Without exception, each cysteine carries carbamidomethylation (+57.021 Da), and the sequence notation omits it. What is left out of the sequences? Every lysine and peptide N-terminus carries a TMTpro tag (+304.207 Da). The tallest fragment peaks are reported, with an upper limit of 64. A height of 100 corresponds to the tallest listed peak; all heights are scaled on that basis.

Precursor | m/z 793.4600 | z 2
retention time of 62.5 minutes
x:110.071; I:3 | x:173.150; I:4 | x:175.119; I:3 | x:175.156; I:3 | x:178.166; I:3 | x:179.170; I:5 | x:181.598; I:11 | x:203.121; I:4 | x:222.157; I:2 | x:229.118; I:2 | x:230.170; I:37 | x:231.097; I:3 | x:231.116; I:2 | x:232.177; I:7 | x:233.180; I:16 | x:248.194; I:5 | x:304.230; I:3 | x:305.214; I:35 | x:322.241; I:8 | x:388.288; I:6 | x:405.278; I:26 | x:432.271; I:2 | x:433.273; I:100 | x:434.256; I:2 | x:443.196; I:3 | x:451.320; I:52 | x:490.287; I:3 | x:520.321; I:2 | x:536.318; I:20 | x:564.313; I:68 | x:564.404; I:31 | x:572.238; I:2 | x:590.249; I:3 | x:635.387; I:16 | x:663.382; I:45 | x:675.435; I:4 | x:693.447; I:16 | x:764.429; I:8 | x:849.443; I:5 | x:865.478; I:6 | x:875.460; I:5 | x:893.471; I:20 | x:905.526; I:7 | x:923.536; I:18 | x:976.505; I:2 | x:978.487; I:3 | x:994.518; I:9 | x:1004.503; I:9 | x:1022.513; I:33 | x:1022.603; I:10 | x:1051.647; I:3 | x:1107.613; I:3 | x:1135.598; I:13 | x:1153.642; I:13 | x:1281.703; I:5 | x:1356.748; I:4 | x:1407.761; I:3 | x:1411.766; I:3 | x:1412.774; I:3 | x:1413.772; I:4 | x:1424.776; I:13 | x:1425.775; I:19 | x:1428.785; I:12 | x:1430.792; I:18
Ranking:
#1 QMVETELK: 0.98
Mods: only the fixed ones
Precursor error: +0.8 ppm
Cleavages seen: 6 of 7
Species: Mus musculus
Measured neutral mass: 1584.905 Da
Stretches of unproven order: E4-T5
Ion assignments:
x:110.071; I:3; assignment:? | x:173.150; I:4; assignment:? | x:175.119; I:3; assignment:? | x:175.156; I:3; assignment:? | x:178.166; I:3; assignment:? | x:179.170; I:5; assignment:? | x:181.598; I:11; assignment:? | x:203.121; I:4; assignment:int(MV-CO) | x:222.157; I:2; assignment:? | x:229.118; I:2; assignment:int(VE) | x:230.170; I:37; assignment:? | x:231.097; I:3; assignment:int(ET) | x:231.116; I:2; assignment:int(MV) | x:232.177; I:7; assignment:? | x:233.180; I:16; assignment:? | x:248.194; I:5; assignment:? | x:304.230; I:3; assignment:? | x:305.214; I:35; assignment:tag ion | x:322.241; I:8; assignment:? | x:388.288; I:6; assignment:? | x:405.278; I:26; assignment:a(1) | x:432.271; I:2; assignment:? | x:433.273; I:100; assignment:b(1) | x:434.256; I:2; assignment:? | x:443.196; I:3; assignment:? | x:451.320; I:52; assignment:y(1) | x:490.287; I:3; assignment:? | x:520.321; I:2; assignment:? | x:536.318; I:20; assignment:a(2) | x:564.313; I:68; assignment:b(2) | x:564.404; I:31; assignment:y(2) | x:572.238; I:2; assignment:? | x:590.249; I:3; assignment:? | x:635.387; I:16; assignment:a(3) | x:663.382; I:45; assignment:b(3) | x:675.435; I:4; assignment:y(3)-H2O | x:693.447; I:16; assignment:y(3) | x:764.429; I:8; assignment:? | x:849.443; I:5; assignment:? | x:865.478; I:6; assignment:a(5) | x:875.460; I:5; assignment:b(5)-H2O | x:893.471; I:20; assignment:b(5) | x:905.526; I:7; assignment:y(5)-H2O | x:923.536; I:18; assignment:y(5) | x:976.505; I:2; assignment:? | x:978.487; I:3; assignment:? | x:994.518; I:9; assignment:a(6) | x:1004.503; I:9; assignment:b(6)-H2O | x:1022.513; I:33; assignment:b(6) | x:1022.603; I:10; assignment:y(6) | x:1051.647; I:3; assignment:? | x:1107.613; I:3; assignment:? | x:1135.598; I:13; assignment:b(7) | x:1153.642; I:13; assignment:y(7) | x:1281.703; I:5; assignment:? | x:1356.748; I:4; assignment:? | x:1407.761; I:3; assignment:? | x:1411.766; I:3; assignment:? | x:1412.774; I:3; assignment:? | x:1413.772; I:4; assignment:? | x:1424.776; I:13; assignment:? | x:1425.775; I:19; assignment:? | x:1428.785; I:12; assignment:? | x:1430.792; I:18; assignment:?

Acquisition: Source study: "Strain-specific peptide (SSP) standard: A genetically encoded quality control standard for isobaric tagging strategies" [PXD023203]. Sample from Mus musculus. Experimental condition: material: liver; mixed channels: liver from 8 mouse strains (129S1/SvImJ, A/J, C57BL/6J, CAST/EiJ, NOD/ShiLtJ, NZO/HlLtJ, PWK/PhJ, WSB/EiJ). Proteins were proteolysed with trypsin. The peptide ions were fragmented by HCD; the mass spectrometer was Orbitrap Eclipse.